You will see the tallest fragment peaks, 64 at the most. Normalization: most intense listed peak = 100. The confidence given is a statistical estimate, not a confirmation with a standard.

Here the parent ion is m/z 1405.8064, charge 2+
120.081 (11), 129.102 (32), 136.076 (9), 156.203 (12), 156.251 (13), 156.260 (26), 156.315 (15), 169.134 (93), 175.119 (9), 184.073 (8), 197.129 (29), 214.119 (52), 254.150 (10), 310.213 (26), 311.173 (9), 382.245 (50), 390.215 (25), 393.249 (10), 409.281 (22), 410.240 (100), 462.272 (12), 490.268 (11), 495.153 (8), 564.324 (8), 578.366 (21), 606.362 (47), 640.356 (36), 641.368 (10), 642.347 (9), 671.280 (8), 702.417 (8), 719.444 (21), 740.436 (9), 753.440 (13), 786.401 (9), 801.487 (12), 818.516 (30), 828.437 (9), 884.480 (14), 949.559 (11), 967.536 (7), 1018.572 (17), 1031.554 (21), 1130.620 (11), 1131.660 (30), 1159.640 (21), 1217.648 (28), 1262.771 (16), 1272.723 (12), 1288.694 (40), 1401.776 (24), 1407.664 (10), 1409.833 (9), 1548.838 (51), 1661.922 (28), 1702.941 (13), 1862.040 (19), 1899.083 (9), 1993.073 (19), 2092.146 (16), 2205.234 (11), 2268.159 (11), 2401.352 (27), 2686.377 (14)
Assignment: (cam)-VGPVPVLVMSLLFIASVFMLHIWGK
Est. probability: 0.60
Precursor neutral mass: 2809.598 Da
Assignments: 120.081 imm F, 129.102 a1, 169.134 PV-CO internal, 197.129 PV internal, 214.119 b2, 254.150 GPV internal, 310.213 PVL internal, 311.173 b3, 382.245 a4, 390.215 y3, 393.249 PVPV internal, 409.281 VPVL internal, 410.240 b4, 578.366 a6, 606.362 b6, 640.356 y5, 719.444 b7, 753.440 y6, 818.516 b8, 884.480 y7, 949.559 b9, 1018.572 b10-H2O, 1031.554 y8, 1130.620 y9, 1131.660 b11-H2O, 1217.648 y10, 1262.771 b12, 1288.694 y11, 1401.776 y12, 1409.833 b13, 1548.838 y13, 1661.922 y14, 1862.040 y16, 1993.073 y17, 2092.146 y18, 2205.234 y19, 2401.352 y21

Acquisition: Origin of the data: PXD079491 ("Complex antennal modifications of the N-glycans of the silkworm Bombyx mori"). Source organism: Bombyx mori. The study characterises the N-glycome and N-glycoproteome of the silkworm Bombyx mori larvae and pupae, including virus-susceptible and virus-resistant strains, and finds glucuronylated and phosphorylcholine-modified glycans. The deposited run is a HILIC-enriched tryptic glycopeptide sample used to identify which proteins carry these glycans. Digestion enzyme: trypsin. Measured on Q Exactive HF (HCD).